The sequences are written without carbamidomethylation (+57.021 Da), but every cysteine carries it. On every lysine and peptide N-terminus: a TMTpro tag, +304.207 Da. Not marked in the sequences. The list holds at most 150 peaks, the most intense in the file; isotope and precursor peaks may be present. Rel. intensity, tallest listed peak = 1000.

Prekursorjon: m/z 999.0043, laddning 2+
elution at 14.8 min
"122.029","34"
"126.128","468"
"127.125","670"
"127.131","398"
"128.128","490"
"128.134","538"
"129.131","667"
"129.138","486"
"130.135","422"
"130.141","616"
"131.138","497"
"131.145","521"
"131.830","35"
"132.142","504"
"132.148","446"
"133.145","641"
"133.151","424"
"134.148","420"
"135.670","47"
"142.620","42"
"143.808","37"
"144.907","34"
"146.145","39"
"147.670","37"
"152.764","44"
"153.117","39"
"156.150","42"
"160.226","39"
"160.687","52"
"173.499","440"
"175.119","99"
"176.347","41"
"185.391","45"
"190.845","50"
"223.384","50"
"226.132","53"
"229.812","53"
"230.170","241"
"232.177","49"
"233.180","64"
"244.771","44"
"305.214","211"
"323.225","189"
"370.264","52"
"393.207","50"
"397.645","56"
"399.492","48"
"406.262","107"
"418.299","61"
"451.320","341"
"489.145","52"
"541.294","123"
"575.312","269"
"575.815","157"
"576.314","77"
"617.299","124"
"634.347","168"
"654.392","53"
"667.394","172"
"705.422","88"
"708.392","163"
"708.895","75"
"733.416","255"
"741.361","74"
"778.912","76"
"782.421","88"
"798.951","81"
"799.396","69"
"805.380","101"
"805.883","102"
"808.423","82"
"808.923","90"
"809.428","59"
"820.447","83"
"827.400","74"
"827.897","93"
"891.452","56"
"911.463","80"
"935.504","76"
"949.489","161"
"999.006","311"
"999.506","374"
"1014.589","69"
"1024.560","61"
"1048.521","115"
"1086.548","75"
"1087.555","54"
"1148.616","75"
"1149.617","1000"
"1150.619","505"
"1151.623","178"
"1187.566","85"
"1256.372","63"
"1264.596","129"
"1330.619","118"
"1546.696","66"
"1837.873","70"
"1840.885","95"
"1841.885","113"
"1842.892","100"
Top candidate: TNNVSEHEDTDK 99%
Elemental formula: C70[13C]14H135N19[15N]4O32
Backbone bonds with an ion: 9 of 11
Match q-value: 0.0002
Explained peaks:
tag reporter 126.128
tag reporter 127.125
tag reporter 127.131
tag reporter 128.128
tag reporter 128.134
tag reporter 129.131
tag reporter 129.138
tag reporter 130.135
tag reporter 130.141
tag reporter 131.138
tag reporter 131.145
tag reporter 132.142
tag reporter 132.148
tag reporter 133.145
tag reporter 133.151
tag reporter 134.148
tag ion 305.214
b1 406.262
y1 451.320
b3 634.347
y3 667.394
a4 705.422
b4 733.416
y4 782.421
b5 820.447
y5 911.463
b6 949.489
p++ 999.006
p++ isotope 999.506
y6 1048.521
b7 1086.548
b7 isotope 1087.555
y8 1264.596
b9 1330.619
b11 1546.696

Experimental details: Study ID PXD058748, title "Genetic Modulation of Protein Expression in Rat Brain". This one is from Rattus norvegicus. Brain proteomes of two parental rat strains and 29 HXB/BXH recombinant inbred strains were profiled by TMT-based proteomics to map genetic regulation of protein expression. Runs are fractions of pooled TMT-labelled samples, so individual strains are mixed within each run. The sample: material: whole brain. Peptides were produced with trypsin as the protease. The instrument was Orbitrap Fusion, and the fragmentation method was HCD.